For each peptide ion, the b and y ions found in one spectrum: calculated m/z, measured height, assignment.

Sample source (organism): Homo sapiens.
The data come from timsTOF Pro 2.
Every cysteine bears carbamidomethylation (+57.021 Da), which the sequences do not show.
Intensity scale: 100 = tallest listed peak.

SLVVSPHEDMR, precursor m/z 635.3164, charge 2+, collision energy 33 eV
[300.1918]=55 b_3
[306.1594]=48 y_2
[399.2602]=85 b_4
[486.2922]=7 b_5
[550.2289]=9 y_4
[687.2879]=28 y_5
[784.3406]=67 y_6
[849.4465]=38 b_8
[871.3727]=52 y_7
[964.4734]=26 b_9
[970.4411]=74 y_8
[1069.5095]=100 y_9
[1182.5936]=8 y_10

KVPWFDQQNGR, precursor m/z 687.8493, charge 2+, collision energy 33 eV
[474.2419]=24 y_4
[511.3027]=35 b_4
[602.3005]=14 y_5
[658.3712]=28 b_5
[717.3275]=31 y_6
[773.3981]=19 b_6
[864.3959]=55 y_7
[901.4567]=18 b_7
[1050.4752]=36 y_8
[1147.5280]=100 y_9
[1246.5963]=15 y_10

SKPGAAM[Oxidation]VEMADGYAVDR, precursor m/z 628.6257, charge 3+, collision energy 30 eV
[290.1459]=37 y_2
[330.1627]=28 b_7++
[379.6969]=57 b_8++
[389.2143]=43 y_3
[444.2182]=30 b_9++
[460.2514]=65 y_4
[499.2240]=24 y_9++
[509.7384]=57 b_10++
[512.2827]=49 b_6
[545.2570]=33 b_11++
[602.7704]=27 b_12++
[613.2795]=61 y_11++
[623.3148]=60 y_5
[631.2812]=34 b_13++
[659.3181]=40 b_7
[680.3362]=75 y_6
[748.3314]=14 b_15++
[758.3865]=43 b_8
[795.3632]=95 y_7
[834.8715]=71 y_16++
[866.4003]=100 y_8
[887.4291]=75 b_9
[997.4407]=33 y_9
[1018.4696]=57 b_10
[1089.5067]=14 b_11
[1126.4834]=6 y_10
[1204.5337]=40 b_12
[1261.5552]=13 b_13

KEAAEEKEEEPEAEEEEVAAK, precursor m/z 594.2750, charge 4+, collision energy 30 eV
[289.1870]=26 y_3
[329.1819]=18 b_3
[329.6558]=30 b_6++
[388.1953]=9 y_7++
[388.2554]=18 y_4
[400.2191]=19 b_4
[458.2245]=25 b_8++
[488.2351]=49 y_9++
[517.2980]=35 y_5
[522.7458]=38 b_9++
[529.2617]=28 b_5
[587.2672]=57 b_10++
[601.2828]=24 y_11++
[635.7935]=22 b_11++
[646.3406]=56 y_6
[658.3043]=24 b_6
[700.3148]=100 b_12++
[735.8334]=95 b_13++
[775.3832]=61 y_7
[786.3992]=13 b_7
[800.3547]=39 b_14++
[864.8760]=40 b_15++
[904.4258]=25 y_8
[915.4418]=17 b_8
[923.4155]=13 y_16++
[929.3973]=17 b_16++
[975.4630]=13 y_9
[993.9186]=13 b_17++
[1043.4528]=13 b_18++
[1044.4844]=17 b_9
[1078.9713]=20 b_19++
[1104.5055]=8 y_10
[1114.4899]=9 b_20++
[1173.5270]=11 b_10

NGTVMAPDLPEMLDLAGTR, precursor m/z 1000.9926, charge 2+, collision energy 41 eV
[372.1878]=34 b_4
[503.2282]=32 b_5
[574.2654]=100 b_6
[632.3362]=32 y_6
[671.3181]=37 b_7
[786.3451]=35 b_8
[876.4608]=41 y_8
[899.4291]=52 b_9
[1005.5034]=32 y_9
[1102.5562]=42 y_10
[1215.6401]=7 y_11
[1427.7198]=44 y_13
[1498.7570]=16 y_14

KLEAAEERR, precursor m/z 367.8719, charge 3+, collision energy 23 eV
[242.1863]=6 b_2
[331.2201]=5 y_2
[366.1934]=6 y_6++
[430.7147]=39 y_7++
[460.2627]=7 y_3
[464.2484]=12 b_8++
[487.2567]=100 y_8++
[513.3031]=6 b_5
[589.3052]=3 y_4
[642.3457]=4 b_6
[660.3423]=7 y_5
[731.3795]=9 y_6
[860.4221]=4 y_7

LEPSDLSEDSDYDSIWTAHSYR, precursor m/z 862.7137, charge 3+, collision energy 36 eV
[243.1339]=74 b_2
[425.2143]=37 y_3
[427.2187]=16 b_4
[460.7223]=53 y_7++
[542.2457]=36 b_5
[562.2732]=18 y_4
[633.3104]=32 y_5
[655.3297]=63 b_6
[699.8255]=32 y_11++
[734.3580]=29 y_6
[742.3618]=8 b_7
[757.3389]=27 y_12++
[800.8550]=82 y_13++
[858.3685]=42 y_14++
[920.4373]=45 y_7
[922.8897]=47 y_15++
[966.4058]=33 y_16++
[986.4313]=9 b_9
[1022.9478]=52 y_17++
[1033.5214]=14 y_8
[1073.4634]=25 b_10
[1080.4613]=25 y_18++
[1081.4635]=27 b_19++
[1120.5535]=51 y_9
[1123.9773]=27 y_19++
[1124.9795]=42 b_20++
[1172.5037]=100 y_20++
[1235.5803]=15 y_10

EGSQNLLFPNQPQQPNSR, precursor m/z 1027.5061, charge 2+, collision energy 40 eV
[274.1034]=52 b_3
[473.2467]=71 y_4
[516.2049]=47 b_5
[742.3730]=38 b_7
[826.4166]=49 y_7
[889.4414]=100 b_8
[1165.5708]=71 y_10
[1312.6393]=53 y_11
[1425.7234]=26 y_12